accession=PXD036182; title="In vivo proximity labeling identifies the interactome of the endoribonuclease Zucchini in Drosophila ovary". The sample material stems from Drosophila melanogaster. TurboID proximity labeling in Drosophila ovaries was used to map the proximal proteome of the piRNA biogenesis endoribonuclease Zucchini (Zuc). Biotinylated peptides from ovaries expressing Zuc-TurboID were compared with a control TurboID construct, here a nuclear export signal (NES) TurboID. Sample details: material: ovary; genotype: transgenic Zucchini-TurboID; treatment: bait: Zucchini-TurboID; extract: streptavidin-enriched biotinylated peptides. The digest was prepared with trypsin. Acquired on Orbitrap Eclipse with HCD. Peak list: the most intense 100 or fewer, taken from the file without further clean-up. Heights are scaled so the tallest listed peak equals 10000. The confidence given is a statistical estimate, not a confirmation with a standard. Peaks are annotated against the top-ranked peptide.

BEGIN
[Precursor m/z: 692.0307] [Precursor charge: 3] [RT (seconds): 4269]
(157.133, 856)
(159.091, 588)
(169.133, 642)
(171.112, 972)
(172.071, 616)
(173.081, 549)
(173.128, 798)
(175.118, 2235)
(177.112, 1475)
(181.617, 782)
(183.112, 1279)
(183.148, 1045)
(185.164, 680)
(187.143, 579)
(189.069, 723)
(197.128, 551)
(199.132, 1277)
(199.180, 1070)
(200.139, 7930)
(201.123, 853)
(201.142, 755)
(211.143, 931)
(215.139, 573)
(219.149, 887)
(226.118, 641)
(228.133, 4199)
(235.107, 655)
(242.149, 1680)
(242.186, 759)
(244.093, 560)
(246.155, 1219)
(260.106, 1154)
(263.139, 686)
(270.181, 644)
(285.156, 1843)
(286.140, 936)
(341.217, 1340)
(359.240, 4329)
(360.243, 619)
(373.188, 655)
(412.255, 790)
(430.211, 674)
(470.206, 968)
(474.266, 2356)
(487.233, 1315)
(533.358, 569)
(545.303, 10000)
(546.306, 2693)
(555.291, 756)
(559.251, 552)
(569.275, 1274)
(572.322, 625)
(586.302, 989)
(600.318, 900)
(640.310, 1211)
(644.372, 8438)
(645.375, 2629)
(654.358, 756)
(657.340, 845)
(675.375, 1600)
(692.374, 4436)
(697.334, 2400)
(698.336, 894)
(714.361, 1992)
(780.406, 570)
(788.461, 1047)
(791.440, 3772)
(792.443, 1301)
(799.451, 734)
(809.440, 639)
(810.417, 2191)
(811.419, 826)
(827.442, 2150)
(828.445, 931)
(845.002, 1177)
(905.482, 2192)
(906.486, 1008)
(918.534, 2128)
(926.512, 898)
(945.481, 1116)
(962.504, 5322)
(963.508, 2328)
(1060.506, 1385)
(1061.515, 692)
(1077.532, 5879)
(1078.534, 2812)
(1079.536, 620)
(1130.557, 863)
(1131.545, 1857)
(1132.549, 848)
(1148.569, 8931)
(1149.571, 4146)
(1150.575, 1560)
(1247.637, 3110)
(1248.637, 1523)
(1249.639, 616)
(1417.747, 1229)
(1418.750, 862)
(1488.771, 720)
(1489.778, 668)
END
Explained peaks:
- 175.12: y1
- 246.16: y2
- 359.24: y3
- 474.27: y4
- 545.30: y5
- 644.37: y6
- 791.44: y7
- 905.48: y8
- 962.50: y9
- 1077.53: y10
- 1148.57: y11
- 1247.64: y12
- 1417.75: y14
- 1488.77: y15
- 228.13: b2
- 285.16: b3
- 487.23: b5
- 586.30: b6
- 657.34: b7
- 714.36: b8
- 827.44: b9
- 926.51: b10
- 945.48: y9-NH3
- 1060.51: y10-NH3
- 1130.56: y11-H2O
- 1131.55: y11-NH3
- 470.21: b5-NH3
- 569.28: b6-NH3
- 640.31: b7-NH3
- 697.33: b8-NH3
- 809.44: b9-H2O
- 810.42: b9-NH3
- 200.14: a2
- 799.45: a9
- 171.11: internal IG
- 172.07: internal GN
- 189.07: internal GM
- 242.15: internal AVA
- 244.09: internal ADG
- 260.11: internal GMA
- 270.18: internal GLV
- 286.14: internal VAD
- 341.22: internal VAGL
- 373.19: internal IGMA
- 201.14: a2 13C
- 360.24: y3 13C
- 546.31: y5 13C
- 645.38: y6 13C
- 698.34: b8-NH3 13C
- 792.44: y7 13C
- 811.42: b9-NH3 13C
- 828.45: b9 13C
- 906.49: y8 13C
- 963.51: y9 13C
- 1061.52: y10-NH3 13C
- 1078.53: y10 13C
- 1079.54: y10 13C2
- 1132.55: y11-NH3 13C
- 1149.57: y11 13C
- 1150.58: y11 13C2
- 1248.64: y12 13C
- 1249.64: y12 13C2
- 1418.75: y14 13C
- 1489.78: y15 13C
Sequence: NIGMAVAGLVADGNFVADIAR
P(correct): 99%
Other candidates: nothing close
Elemental formula: C90H148N26O28S; Calculated monoisotopic mass: 2073.0677 Da; Precursor mass error: +1.2 ppm; Bonds covered: 18 of 20; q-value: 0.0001; Protein: Proteasome subunit alpha type-3 (Prosalpha7, Q9V5C6); Precursor neutral mass: 2073.070 Da; Residues the ladder does not order: N1-I2, M4-A5